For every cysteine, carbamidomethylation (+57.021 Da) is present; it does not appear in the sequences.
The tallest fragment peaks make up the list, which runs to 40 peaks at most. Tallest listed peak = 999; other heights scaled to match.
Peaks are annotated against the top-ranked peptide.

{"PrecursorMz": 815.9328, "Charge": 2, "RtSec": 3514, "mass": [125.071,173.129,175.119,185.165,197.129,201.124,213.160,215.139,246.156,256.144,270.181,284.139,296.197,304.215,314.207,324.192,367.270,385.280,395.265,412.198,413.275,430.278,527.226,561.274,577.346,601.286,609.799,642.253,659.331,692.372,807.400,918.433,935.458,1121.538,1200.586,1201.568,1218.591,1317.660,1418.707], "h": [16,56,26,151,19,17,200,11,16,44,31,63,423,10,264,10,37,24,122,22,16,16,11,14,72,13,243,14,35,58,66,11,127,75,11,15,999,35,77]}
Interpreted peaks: 175.12 is y1 | 246.16 is y2 | 430.28 is y4 | 577.35 is y5 | 692.37 is y6 | 807.40 is y7 | 935.46 is y8 | 1121.54 is y9 | 561.27 is y9²⁺ | 1218.59 is y10 | 609.80 is y10²⁺ | 1317.66 is y11 | 659.33 is y11²⁺ | 1418.71 is y12 | 213.16 is b2 | 314.21 is b3 | 413.28 is b4 | 918.43 is y8-NH3 | 1200.59 is y10-H2O | 601.29 is y10-NH3²⁺ | 296.20 is b3-H2O | 395.27 is b4-H2O | 185.17 is a2 | 385.28 is a4 | 173.13 is int(TV-CO) | 197.13 is int(VP) | 201.12 is int(TV) | 215.14 is int(IT) | 256.14 is int(PW-CO) | 284.14 is int(PW) | 412.20 is int(PWQ) | 527.23 is int(PWQD) | 642.25 is int(PWQDD)
Best hit: VITVPWQDDFALAR (99%)
Molecular formula: C76H115N19O21
Bond coverage: 11 of 13
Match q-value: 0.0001
From protein: Slr0626 protein (slr0626, Q55870)

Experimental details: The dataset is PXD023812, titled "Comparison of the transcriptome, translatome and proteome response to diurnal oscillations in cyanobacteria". Derived from Synechocystis sp. PCC 6803 substr. GT-I. Sample conditions: strain: PCC 6803 substrain GT-I; material: cells; medium: BG-11; setting: turbidostat photobioreactor, artificial day-night light regime, 7% CO2. Digestion was done with trypsin. The instrument in this experiment was Q Exactive HF; ions were fragmented by HCD.